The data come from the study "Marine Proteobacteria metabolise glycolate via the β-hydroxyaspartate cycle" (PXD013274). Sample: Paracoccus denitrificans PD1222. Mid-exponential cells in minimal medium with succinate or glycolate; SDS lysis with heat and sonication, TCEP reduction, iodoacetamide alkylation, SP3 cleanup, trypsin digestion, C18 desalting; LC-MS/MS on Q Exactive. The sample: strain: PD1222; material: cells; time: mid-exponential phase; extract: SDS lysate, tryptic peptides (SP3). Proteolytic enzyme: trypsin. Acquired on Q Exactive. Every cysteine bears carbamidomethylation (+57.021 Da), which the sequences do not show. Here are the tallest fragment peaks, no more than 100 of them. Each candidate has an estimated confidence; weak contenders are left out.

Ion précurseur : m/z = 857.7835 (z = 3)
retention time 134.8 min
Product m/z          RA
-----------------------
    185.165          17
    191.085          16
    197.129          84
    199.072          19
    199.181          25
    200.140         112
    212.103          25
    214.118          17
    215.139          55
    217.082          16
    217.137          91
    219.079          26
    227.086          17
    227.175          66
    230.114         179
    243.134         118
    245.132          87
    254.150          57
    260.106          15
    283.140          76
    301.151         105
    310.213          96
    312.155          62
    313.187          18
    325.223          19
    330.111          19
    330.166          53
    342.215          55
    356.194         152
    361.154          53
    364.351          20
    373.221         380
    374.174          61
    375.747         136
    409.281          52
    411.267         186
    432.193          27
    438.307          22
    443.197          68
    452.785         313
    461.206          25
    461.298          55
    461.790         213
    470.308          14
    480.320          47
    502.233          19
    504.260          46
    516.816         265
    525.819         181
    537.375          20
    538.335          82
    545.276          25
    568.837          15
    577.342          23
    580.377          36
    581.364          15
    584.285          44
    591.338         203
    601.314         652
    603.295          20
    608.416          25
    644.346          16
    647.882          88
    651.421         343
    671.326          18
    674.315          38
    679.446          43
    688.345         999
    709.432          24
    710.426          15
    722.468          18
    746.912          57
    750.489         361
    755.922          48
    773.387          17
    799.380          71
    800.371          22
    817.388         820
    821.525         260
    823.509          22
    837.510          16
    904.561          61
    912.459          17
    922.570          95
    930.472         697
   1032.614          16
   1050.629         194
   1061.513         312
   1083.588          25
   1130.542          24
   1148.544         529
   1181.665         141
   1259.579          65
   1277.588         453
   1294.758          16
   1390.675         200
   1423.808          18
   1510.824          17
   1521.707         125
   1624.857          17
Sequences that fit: {"AAAKPVIVATQMLESMIESPMPTR": 0.99}
Mods: none; Elemental formula: C111H191N29O34S3; Calculated mass: 2570.3270 Da; Error: +0.6 ppm; Source protein: Pyruvate kinase (Pden_2276, A1B4C4); Position in protein: 266-289
Fragment annotation: 191.085 [internal-SM-CO] | 197.129 [internal-PV] | 199.072 [internal-ES-H2O] | 200.140 [internal-AK] | 212.103 [internal-TQ-H2O] | 214.118 [b3] | 215.139 [internal-LE-CO] | 217.082 [internal-ES] | 217.137 [internal-ML-CO] | 219.079 [internal-SM] | 230.114 [internal-TQ] | 243.134 [internal-LE] | 245.132 [internal-ML] | 260.106 [internal-QM] | 283.140 [internal-ATQ-H2O] | 301.151 [internal-ATQ] | 310.213 [internal-PVI] | 312.155 [internal-LES-H2O] | 325.223 [internal-KPV] | 330.166 [internal-LES] | 342.215 [b4] | 356.194 [y3-NH3] | 361.154 [internal-TQM] | 373.221 [y3] | 374.174 [internal-MLE] | 375.747 [b8++] | 409.281 [internal-PVIV] | 411.267 [b9++] | 432.193 [internal-ATQM] | 438.307 [internal-KPVI] | 452.785 [b10-H2O++] | 461.206 [internal-MLES] | 461.790 [b10++] | 480.320 [internal-PVIVA] | 502.233 [internal-QMLE] | 504.260 [y4] | 516.816 [b11-H2O++] | 525.819 [b11++] | 538.335 [b6] | 581.364 [internal-PVIVAT] | 584.285 [y5-NH3] | 591.338 [b12++] | 601.314 [y5] | 647.882 [b13++] | 651.421 [b7] | 688.345 [y6] | 746.912 [b15-H2O++] | 750.489 [b8] | 755.922 [b15++] | 799.380 [y7-H2O] | 817.388 [y7] | 821.525 [b9] | 904.561 [b10-H2O] | 912.459 [y8-H2O] | 922.570 [b10] | 930.472 [y8] | 1032.614 [b11-H2O] | 1050.629 [b11] | 1061.513 [y9] | 1130.542 [y10-H2O] | 1148.544 [y10] | 1181.665 [b12] | 1259.579 [y11-H2O] | 1277.588 [y11] | 1294.758 [b13] | 1390.675 [y12] | 1423.808 [b14] | 1510.824 [b15] | 1521.707 [y13] | 1624.857 [b16-NH3]